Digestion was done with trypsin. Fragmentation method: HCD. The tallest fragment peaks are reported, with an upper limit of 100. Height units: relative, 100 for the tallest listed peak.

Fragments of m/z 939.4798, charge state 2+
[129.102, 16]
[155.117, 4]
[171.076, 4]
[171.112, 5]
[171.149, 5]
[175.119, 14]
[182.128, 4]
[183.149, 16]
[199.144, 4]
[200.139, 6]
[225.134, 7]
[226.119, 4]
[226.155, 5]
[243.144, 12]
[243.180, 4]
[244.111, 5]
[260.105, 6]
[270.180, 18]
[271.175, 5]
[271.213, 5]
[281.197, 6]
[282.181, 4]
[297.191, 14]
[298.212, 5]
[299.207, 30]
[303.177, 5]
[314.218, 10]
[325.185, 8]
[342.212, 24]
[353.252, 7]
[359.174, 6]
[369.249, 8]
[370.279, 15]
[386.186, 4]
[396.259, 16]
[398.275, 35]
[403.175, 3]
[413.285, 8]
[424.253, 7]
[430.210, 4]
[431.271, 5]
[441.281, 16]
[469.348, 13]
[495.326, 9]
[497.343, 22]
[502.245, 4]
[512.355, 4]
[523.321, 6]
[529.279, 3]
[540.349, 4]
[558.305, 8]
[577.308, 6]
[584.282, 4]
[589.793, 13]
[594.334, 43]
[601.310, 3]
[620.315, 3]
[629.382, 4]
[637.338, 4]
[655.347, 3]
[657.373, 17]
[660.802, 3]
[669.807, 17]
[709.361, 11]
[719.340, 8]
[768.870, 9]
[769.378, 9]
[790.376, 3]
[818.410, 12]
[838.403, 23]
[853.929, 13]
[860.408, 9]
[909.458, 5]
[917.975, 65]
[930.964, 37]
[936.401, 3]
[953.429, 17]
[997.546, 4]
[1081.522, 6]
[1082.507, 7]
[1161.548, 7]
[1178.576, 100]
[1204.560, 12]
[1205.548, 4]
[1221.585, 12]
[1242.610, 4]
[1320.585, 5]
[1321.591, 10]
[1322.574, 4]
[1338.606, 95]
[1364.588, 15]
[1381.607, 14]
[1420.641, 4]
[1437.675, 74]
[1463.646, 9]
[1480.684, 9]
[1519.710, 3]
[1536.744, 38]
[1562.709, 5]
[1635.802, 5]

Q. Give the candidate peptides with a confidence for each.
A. [Carbamyl]-KAVVVC[Carbamidomethyl]PKDEDYKQR (high)

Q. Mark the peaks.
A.
ion	m/z
y1+	175.119
y2+	303.177
y3+	431.271
y4+	594.334
y5+	709.361
y6+	838.403
y7+	953.429
y8+	1081.522
y9+	1178.576
y9++	589.793
y10+	1338.606
y10++	669.807
y11+	1437.675
y11++	719.340
y12+	1536.744
y12++	768.870
y13+	1635.802
y13++	818.410
y14++	853.929
b2+	243.144
b3+	342.212
b4+	441.281
b5+	540.349
y4-NH3+	577.308
y7-NH3+	936.401
y9-NH3+	1161.548
y10-H2O+	1320.585
y10-NH3+	1321.591
y10-H2O++	660.802
y11-NH3+	1420.641
y12-NH3+	1519.710
b2-H2O+	225.134
b2-NH3+	226.119
b3-NH3+	325.185
b4-NH3+	424.253
b5-NH3+	523.321
a3+	314.218
a4+	413.285
a5+	512.355
precursor-NH3++	930.964
int(AV)	171.112
int(VV-CO)	171.149
int(VV)	199.144
int(PK)	226.155
int(VC[Carbamidomethyl])	260.105
int(AVV)	270.180
int(VVV)	298.212
int(VVC[Carbamidomethyl])	359.174
int(AVVV)	369.249
int(C[Carbamidomethyl]PK)	386.186
y12++ isotope	769.378

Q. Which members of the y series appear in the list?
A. y1, y2, y3, y4, y5, y6, y7, y8, y9, y10, y11, y12, y13 and y14.